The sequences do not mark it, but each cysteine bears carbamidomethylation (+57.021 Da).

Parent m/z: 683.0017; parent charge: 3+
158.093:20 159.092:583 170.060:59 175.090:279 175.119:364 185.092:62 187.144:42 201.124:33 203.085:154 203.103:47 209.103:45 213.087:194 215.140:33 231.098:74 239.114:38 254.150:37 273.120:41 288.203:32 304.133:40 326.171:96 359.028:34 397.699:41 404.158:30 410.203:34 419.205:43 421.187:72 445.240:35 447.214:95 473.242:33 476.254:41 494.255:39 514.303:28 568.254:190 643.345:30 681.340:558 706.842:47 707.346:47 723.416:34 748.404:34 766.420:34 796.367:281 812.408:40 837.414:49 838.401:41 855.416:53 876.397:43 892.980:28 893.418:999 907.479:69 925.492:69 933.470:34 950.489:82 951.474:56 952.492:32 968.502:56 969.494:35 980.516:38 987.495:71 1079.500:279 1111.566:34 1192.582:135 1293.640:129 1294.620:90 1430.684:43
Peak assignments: none
Shortlist: none found

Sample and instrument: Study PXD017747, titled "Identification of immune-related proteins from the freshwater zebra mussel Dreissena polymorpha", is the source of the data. Organism: Dreissena polymorpha. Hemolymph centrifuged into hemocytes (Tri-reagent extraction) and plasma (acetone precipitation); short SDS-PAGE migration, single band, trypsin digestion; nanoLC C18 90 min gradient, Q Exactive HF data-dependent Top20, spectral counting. The proteins underwent trypsin digestion. Mass spectrometer: Q Exactive HF.